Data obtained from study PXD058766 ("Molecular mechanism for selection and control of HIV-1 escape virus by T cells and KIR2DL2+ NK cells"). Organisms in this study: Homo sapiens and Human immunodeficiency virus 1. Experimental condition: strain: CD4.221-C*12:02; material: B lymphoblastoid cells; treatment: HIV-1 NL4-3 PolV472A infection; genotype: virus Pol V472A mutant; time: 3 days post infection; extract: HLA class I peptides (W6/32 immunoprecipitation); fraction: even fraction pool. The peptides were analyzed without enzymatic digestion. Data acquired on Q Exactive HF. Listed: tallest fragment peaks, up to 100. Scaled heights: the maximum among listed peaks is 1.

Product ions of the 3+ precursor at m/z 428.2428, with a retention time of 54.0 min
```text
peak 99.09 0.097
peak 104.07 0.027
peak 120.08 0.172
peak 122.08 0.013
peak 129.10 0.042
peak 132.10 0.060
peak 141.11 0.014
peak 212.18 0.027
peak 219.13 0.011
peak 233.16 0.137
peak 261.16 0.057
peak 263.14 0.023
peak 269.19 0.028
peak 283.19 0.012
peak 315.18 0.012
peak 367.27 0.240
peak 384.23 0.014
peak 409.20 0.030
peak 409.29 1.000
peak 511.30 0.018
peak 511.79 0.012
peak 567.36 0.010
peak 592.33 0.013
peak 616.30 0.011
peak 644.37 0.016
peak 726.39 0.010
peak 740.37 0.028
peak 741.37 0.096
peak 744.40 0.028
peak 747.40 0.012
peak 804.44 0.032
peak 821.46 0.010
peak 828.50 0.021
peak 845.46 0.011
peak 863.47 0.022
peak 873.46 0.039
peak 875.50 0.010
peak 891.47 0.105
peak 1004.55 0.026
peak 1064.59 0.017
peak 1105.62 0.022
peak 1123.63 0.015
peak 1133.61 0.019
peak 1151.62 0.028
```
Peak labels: [(132.10, "y(1)+"), (219.13, "y(2)+"), (747.40, "y(7)+"), (875.50, "y(8)+"), (511.79, "y(9)++"), (261.16, "b(2)+"), (1064.59, "b(9)+"), (1151.62, "b(10)+"), (1004.55, "y(9)-H2O+"), (1133.61, "b(10)-H2O+"), (233.16, "a(2)+"), (1123.63, "a(10)+"), (120.08, "immonium F")]
Top hit: FLFKVRESGSL [99%]
Modifications: none; Theoretical neutral mass: 1281.7081 Da; Order not shown by the fragments: F1-L2, V5-G9